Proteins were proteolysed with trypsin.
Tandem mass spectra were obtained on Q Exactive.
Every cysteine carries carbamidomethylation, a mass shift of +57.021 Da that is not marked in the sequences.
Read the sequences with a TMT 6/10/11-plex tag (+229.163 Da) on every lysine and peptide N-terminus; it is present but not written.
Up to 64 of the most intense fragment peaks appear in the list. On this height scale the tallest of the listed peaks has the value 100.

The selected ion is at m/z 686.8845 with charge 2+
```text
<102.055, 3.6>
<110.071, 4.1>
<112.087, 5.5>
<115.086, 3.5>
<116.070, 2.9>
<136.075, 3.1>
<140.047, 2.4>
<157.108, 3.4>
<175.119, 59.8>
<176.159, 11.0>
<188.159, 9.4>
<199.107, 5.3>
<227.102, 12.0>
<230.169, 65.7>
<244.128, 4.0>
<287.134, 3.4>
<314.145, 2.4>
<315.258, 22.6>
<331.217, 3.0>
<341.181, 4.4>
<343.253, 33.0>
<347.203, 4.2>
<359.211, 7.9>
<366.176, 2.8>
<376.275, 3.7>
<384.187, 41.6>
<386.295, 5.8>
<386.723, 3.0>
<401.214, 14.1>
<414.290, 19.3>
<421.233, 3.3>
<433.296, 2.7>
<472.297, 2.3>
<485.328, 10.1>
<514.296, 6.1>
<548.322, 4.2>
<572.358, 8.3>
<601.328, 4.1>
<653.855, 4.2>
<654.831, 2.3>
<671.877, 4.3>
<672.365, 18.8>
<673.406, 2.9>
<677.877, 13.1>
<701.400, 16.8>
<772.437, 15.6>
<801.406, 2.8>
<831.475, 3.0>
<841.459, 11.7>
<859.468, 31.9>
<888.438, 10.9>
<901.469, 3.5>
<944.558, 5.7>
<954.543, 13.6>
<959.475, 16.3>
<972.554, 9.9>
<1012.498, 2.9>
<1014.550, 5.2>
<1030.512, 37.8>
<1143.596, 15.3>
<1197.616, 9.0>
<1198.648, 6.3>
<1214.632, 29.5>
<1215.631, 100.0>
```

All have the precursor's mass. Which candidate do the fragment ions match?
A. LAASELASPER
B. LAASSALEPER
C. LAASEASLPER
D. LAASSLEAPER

Choice C (LAASEASLPER).

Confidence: 0.99
Fragment annotation:
ion	m/z
tag ion	230.17
y1	175.12
y3-NH3	384.19
y10	1030.51
b1	343.25
b7	859.47
a1	315.26
b2	414.29
y6	672.37
b5	701.40
y9	959.48
b6	772.44
y3	401.21
b8-H2O	954.54
precursor-H2O(2+)	677.88
internal PE	227.10
b7-H2O	841.46
y8	888.44
b3	485.33
b8	972.55
b4	572.36
b10	1198.65
y4	514.30
a2	386.30
a8	944.56
Imm-R-NH3	112.09
internal PE-CO	199.11
y5	601.33
Imm-E	102.06
y1-H2O	157.11
y2-NH3	287.13
a7	831.48
a5	673.41
y10-H2O	1012.50
y7	801.41